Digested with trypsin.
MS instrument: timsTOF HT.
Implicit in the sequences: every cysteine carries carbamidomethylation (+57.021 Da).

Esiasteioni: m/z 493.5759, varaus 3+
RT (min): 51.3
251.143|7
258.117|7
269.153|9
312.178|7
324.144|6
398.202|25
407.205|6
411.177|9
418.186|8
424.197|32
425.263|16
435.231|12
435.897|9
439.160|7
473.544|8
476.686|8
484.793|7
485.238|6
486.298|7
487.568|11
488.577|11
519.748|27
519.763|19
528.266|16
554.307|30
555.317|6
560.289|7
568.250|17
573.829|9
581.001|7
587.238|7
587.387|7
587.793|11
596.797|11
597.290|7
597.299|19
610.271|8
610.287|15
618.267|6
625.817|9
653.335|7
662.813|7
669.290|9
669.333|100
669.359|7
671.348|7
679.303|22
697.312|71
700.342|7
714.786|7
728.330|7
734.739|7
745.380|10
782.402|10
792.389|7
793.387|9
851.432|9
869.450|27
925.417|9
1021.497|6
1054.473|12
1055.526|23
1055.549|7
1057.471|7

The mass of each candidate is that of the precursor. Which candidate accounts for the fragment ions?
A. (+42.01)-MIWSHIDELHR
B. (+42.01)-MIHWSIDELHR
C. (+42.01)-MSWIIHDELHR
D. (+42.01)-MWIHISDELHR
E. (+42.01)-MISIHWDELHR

Answer B: (+42.01)-MIHWSIDELHR.

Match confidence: 0.99
Labelled peaks: y2 = 312.178, int HW = 324.144, y9 3+ = 398.202, int HWS = 411.177, b3 = 424.197, y3 = 425.263, y7 2+ = 435.231, y10 3+ = 435.897, parent-H2O 3+ = 487.568, y8-NH3 2+ = 519.748, y8 2+ = 528.266, y4 = 554.307, y9-H2O 2+ = 587.793, y9 2+ = 596.797, b4 = 610.287, y10 2+ = 653.335, y5 = 669.333, b5-H2O = 679.303, b5 = 697.312, y6 = 782.402, b6-H2O = 792.389, y7-H2O = 851.432, y7 = 869.450, b7 = 925.417, b8 = 1054.473, y8 = 1055.526